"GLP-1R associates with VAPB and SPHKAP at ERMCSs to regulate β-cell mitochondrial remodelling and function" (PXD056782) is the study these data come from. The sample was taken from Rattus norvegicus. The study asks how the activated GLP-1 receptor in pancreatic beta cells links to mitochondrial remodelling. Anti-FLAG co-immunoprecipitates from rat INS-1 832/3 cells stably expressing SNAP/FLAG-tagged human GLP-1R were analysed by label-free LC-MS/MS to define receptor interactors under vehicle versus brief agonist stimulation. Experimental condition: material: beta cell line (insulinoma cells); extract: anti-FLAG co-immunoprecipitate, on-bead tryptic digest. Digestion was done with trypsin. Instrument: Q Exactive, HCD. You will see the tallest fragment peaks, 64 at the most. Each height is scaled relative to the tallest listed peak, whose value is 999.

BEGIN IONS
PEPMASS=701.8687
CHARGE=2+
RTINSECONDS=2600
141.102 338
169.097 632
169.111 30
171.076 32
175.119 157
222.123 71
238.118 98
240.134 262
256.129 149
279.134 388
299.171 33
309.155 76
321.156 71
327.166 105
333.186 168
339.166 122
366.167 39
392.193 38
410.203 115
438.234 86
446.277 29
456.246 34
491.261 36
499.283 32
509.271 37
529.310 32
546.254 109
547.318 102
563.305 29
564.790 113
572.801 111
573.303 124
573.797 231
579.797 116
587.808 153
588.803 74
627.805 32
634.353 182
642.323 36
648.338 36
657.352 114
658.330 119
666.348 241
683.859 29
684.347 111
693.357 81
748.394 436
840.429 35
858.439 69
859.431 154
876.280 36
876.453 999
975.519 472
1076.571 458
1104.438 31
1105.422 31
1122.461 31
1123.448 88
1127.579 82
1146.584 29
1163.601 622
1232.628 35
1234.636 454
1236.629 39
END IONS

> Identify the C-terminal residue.
The residue is arginine (R).

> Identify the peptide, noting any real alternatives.
APASTVQNSTISAR
Confidence in the match: 99%

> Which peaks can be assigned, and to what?
a2 (141.102) | b2 (169.097) | y1 (175.119) | b3-H2O (222.123) | PAS-H2O internal (238.118) | b3 (240.134) | PAS internal (256.129) | a4 (299.171) | b4-H2O (309.155) | b4 (327.166) | y3 (333.186) | b5-H2O (410.203) | PASTV internal (456.246) | b6-H2O (509.271) | y5-H2O (529.310) | y5 (547.318) | y11-H2O++ (573.303) | y6 (634.353) | y13++ (666.348) | prec-NH3++ (693.357) | y7 (748.394) | y8-H2O (858.439) | y8-NH3 (859.431) | y8 (876.453) | y9 (975.519) | y10 (1076.571) | y11-NH3 (1146.584) | y11 (1163.601) | y12 (1234.636)